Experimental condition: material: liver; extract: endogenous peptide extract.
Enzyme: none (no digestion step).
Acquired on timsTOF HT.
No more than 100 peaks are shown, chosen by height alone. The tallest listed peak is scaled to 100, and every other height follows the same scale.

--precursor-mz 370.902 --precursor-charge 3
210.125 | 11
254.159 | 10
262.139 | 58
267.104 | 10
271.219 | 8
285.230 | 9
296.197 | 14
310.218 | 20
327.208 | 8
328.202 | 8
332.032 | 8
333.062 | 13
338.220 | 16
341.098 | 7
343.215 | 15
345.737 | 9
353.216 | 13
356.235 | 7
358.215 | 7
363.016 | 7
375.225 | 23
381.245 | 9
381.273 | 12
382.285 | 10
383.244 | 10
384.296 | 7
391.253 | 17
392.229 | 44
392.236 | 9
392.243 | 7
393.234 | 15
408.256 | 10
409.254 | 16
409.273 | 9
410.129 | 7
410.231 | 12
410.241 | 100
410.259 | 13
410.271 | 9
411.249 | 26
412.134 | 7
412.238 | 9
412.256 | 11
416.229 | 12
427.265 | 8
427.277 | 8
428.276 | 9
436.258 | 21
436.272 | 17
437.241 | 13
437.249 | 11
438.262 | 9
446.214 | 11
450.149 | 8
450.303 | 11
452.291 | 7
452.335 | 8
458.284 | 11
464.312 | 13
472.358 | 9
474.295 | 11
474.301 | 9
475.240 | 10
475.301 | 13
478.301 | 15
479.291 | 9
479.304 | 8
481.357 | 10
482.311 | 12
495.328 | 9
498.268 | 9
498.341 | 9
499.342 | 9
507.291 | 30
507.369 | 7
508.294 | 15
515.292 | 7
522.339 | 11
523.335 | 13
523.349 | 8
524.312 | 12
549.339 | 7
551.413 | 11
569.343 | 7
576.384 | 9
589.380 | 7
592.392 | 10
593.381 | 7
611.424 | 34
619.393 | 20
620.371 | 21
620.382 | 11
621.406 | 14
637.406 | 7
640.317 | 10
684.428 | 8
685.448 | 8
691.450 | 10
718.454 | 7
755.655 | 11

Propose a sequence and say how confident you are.
1. QVKAPLVLKD (confidence 99%)

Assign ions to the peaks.
262.14 [y2], 375.23 [y3], 474.30 [y4], 684.43 [y6], 356.24 [b3], 427.27 [b4], 524.31 [b5], 637.41 [b6], 210.13 [b2-H2O], 338.22 [b3-H2O], 409.25 [b4-H2O], 410.24 [b4-NH3], 507.29 [b5-NH3], 619.39 [b6-H2O], 620.38 [b6-NH3], 718.45 [b7-H2O], 508.29 [b5-NH3 M+1]